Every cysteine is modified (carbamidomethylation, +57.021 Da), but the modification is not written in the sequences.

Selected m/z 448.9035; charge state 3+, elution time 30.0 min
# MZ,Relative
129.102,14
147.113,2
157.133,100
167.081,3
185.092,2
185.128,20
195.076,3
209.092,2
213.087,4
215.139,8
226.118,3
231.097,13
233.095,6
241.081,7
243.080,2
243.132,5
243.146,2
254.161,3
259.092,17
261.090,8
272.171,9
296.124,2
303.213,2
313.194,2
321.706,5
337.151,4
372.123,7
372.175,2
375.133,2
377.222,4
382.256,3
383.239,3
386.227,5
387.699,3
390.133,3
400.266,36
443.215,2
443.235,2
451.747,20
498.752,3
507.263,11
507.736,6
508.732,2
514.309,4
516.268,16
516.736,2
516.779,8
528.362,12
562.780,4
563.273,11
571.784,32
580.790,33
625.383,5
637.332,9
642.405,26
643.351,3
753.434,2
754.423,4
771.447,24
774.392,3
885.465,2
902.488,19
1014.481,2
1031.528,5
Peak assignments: y1-H2O at 129.10; y1 at 147.11; a2 at 157.13; b2 at 185.13; int(LE-CO) at 215.14; int(EE-CO) at 231.10; int(EM-CO) at 233.10; int(EE-H2O) at 241.08; int(EM-H2O) at 243.08; int(LE) at 243.13; int(NK) at 243.15; int(PR) at 254.16; int(EE) at 259.09; int(EM) at 261.09; y2 at 303.21; y5-NH3^2+ at 313.19; y5^2+ at 321.71; int(EEM-H2O) at 372.12; int(LEE) at 372.18; int(MEN) at 375.13; y6-H2O^2+ at 377.22; y3-H2O at 382.26; y3-NH3 at 383.24; y6^2+ at 386.23; int(EEM) at 390.13; y3 at 400.27; b4 at 443.22; y7^2+ at 451.75; y8-H2O^2+ at 507.26; y8^2+ at 516.27; y4 at 528.36; y9-H2O^2+ at 571.78; y9^2+ at 580.79; y5-NH3 at 625.38; y10^2+ at 637.33; y5 at 642.41; y6-H2O at 753.43; y6-NH3 at 754.42; y6 at 771.45; y7-NH3 at 885.47; y7 at 902.49; y8 at 1031.53
Putative IDs:
#1 ALEEMENKPRK	0.99
Chemical formula: C56H97N17O19S
Bonds covered: 10 of 10
Measured neutral mass: 1343.689 Da

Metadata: Proteins were subjected to digestion with trypsin. How were the spectra acquired? On Orbitrap Exploris 480, using HCD.